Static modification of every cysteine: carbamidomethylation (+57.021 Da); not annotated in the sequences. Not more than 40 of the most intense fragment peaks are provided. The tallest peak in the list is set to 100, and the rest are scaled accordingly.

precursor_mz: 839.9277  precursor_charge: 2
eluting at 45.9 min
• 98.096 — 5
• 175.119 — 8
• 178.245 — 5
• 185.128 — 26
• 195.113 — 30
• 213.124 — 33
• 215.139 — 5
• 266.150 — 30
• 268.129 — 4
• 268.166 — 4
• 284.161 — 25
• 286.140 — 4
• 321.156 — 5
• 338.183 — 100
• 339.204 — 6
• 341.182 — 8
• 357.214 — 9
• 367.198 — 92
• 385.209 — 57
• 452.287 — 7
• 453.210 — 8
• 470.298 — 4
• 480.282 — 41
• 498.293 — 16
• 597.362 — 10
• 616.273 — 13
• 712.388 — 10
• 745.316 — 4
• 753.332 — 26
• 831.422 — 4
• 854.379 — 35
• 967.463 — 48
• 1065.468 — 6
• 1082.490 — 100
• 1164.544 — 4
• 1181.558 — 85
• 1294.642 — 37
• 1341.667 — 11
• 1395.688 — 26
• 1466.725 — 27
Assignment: [Delta:H(2)C(2)]-VSATLVDLTHYDYR
Match probability: 90%
Calculated monoisotopic mass: 1677.8362 Da | Mass error: +2.7 ppm | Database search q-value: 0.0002 | Neutral mass: 1677.841 Da | Order not shown by the fragments: V1-S2
What each peak is: 98.096 -> a1+, 175.119 -> y1+, 185.128 -> a2+, 195.113 -> b2-H2O+, 213.124 -> b2+, 215.139 -> internal-TL, 266.150 -> b3-H2O+, 284.161 -> b3+, 321.156 -> y2-NH3+, 338.183 -> y2+, 357.214 -> a4+, 367.198 -> b4-H2O+, 385.209 -> b4+, 453.210 -> y3+, 470.298 -> a5+, 480.282 -> b5-H2O+, 498.293 -> b5+, 597.362 -> b6+, 616.273 -> y4+, 712.388 -> b7+, 753.332 -> y5+, 854.379 -> y6+, 967.463 -> y7+, 1065.468 -> y8-NH3+, 1082.490 -> y8+, 1181.558 -> y9+, 1294.642 -> y10+, 1341.667 -> b12+, 1395.688 -> y11+, 1466.725 -> y12+

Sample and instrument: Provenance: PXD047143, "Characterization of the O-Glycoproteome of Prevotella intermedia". Sampled organism(s): Prevotella intermedia ATCC 25611 = DSM 20706. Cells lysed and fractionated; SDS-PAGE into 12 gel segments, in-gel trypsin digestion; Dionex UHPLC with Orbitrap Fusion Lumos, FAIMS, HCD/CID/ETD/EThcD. The sample: strain: ATCC 25611. Proteins were subjected to digestion with trypsin. Measurements were performed with Orbitrap Fusion Lumos as the instrument.